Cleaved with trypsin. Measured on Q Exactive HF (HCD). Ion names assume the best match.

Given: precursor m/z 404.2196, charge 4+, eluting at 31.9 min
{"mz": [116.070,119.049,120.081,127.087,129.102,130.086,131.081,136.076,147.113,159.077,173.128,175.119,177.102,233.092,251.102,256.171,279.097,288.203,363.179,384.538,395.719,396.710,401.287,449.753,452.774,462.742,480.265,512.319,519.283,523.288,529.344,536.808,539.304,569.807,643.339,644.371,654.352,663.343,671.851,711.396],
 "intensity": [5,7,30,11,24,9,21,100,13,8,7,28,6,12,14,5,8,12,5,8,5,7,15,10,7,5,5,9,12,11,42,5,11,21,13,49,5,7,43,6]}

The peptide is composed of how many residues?
The peptide is 14 residues long.

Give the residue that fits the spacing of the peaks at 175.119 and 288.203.
Gap 113.084: leucine or isoleucine (L/I), residue mass 113.084.

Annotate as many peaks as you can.
175.119 is y_1 +R, 288.203 is y_2 +I, 539.304 is y_4 +HN, 462.742 is y_7²⁺ +NRD, 519.283 is y_8²⁺ +L, 569.807 is y_9²⁺ +T, 643.339 is y_10²⁺ +F, 671.851 is y_11²⁺ +G, 663.343 is y_11-NH3²⁺, 173.128 is a_2, 120.081 is imm F

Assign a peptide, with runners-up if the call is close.
LSAGFTLNRDHNIR, probability 99%